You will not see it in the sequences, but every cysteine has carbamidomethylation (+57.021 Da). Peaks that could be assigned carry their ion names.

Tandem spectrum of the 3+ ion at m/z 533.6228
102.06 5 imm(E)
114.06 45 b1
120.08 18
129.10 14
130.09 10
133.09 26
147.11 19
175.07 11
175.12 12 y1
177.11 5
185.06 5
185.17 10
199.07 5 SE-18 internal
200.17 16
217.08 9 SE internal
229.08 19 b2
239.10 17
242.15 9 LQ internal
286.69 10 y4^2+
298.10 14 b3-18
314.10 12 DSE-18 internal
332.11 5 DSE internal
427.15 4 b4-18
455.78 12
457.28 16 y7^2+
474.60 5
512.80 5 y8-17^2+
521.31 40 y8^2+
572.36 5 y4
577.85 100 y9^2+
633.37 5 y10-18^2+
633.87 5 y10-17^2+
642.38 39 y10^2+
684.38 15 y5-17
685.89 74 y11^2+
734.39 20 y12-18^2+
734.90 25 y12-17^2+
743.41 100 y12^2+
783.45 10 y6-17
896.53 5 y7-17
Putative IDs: {"[Acetyl]-ADSELQLVEQRIR": "firm, 99%"}
PTMs: acetylation on the N-terminus
Elemental formula: C67H115N21O24
Calculated monoisotopic mass: 1597.8424 Da
Precursor mass error: +2.6 ppm
Matched intensity: 79%
Bonds covered: 8 of 12
Protein match: Adenine phosphoribosyltransferase (APRT, P07741)
Protein positions: 2-14
Species: Homo sapiens
Residues the ladder does not order: L7-E9, Q10-I12

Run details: Sample from Homo sapiens. Conditions of this sample: method: Q Exactive, LC-MS/MS. Protease: trypsin. Dissociation method: HCD.